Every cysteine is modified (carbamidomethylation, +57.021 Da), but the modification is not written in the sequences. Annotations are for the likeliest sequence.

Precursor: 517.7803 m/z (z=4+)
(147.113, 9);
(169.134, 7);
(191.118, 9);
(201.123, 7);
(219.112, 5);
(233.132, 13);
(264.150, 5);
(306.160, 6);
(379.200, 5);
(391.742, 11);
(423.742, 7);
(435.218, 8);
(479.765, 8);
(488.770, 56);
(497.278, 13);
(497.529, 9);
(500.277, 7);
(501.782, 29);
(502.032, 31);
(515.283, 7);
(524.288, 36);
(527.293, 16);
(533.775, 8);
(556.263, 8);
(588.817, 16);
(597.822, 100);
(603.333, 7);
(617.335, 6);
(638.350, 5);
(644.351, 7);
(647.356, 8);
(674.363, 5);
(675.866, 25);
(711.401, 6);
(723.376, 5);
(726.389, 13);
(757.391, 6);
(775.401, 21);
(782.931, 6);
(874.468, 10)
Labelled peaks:
147.113,y1 +K
191.118,y3²⁺ +PH
723.376,y7
488.770,y9²⁺ +PR
524.288,y10²⁺ +A
597.822,y11²⁺ +F
647.356,y12²⁺ +V
675.866,y13²⁺ +G
726.389,y14²⁺ +T
782.931,y15²⁺ +L
603.333,y17³⁺ +DK
617.335,b5
775.401,b7 +TG
874.468,b8 +V
479.765,y9-H2O²⁺
515.283,y10-H2O²⁺
588.817,y11-H2O²⁺
638.350,y12-H2O²⁺
711.401,b7-CH4SO
757.391,b7-H2O
379.200,b7-H2O²⁺
233.132,a2
501.782,parent-CH4SO⁴⁺
219.112,internal-FA
502.032,parent-CH4SO⁴⁺ iso1
Assignment: M[Oxidation]LDKLTGVFAPRPSTGPHK
Reliability: firm
Next best: none found
Modified residues: oxidation on M1 | Molecular formula: C92H150N26O26S | Calculated monoisotopic mass: 2067.0935 Da | Mass error: -0.7 ppm | Explained intensity: 78% | Bond coverage: 11 of 18 | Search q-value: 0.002 | Neutral mass: 2067.092 Da | Cleavage: one end was not made by the enzyme | Residues the ladder does not order: M1-L2, D3-K4, P11-R12, P13-G16, P17-H18

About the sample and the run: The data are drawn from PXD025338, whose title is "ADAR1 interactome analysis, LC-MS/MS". Species of origin: Homo sapiens. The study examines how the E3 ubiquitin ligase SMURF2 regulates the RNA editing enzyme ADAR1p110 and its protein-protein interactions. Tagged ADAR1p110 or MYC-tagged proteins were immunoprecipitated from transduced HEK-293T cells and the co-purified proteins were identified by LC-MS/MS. Experimental condition: strain: HEK-293T; material: cells. Enzyme used for proteolysis: trypsin. The spectra come from Q Exactive, and fragmentation was by HCD.